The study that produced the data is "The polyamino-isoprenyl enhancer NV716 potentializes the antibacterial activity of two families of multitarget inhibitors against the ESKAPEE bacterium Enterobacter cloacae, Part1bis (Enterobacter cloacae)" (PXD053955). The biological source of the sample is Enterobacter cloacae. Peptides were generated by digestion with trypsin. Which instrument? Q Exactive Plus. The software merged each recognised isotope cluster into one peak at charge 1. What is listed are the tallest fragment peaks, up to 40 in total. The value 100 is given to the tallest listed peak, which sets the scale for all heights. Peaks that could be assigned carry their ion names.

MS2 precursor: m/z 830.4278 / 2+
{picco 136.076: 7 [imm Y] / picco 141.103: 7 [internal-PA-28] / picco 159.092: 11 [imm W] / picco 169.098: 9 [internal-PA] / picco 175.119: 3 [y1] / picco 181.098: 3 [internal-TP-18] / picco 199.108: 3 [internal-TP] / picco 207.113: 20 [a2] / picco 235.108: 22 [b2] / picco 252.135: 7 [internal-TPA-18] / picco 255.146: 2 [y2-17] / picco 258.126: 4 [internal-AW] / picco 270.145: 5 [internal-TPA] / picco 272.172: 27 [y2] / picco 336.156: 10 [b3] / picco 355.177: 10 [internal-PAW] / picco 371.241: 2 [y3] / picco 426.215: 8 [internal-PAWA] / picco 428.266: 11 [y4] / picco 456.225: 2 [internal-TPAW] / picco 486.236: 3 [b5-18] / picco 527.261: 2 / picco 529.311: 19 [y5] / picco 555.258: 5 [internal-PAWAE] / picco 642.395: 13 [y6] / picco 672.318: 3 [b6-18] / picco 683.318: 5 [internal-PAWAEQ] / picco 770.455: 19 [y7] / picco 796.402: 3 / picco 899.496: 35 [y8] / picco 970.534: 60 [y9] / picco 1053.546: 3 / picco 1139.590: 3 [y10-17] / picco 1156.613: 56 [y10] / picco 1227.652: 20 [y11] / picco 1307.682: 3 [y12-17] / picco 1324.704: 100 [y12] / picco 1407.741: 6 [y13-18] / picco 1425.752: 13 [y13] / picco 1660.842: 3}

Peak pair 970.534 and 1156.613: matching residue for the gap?
They sit 186.079 apart, and that matches tryptophan (W) (residue mass 186.079).

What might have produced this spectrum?
AYTPAWAEQITGVPR
Probability correct: 0.99

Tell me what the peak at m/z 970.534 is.
The identity of the m/z 970.534 peak is y9: the last 9 residues (AEQITGVPR), charge 1+.

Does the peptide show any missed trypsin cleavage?
None present.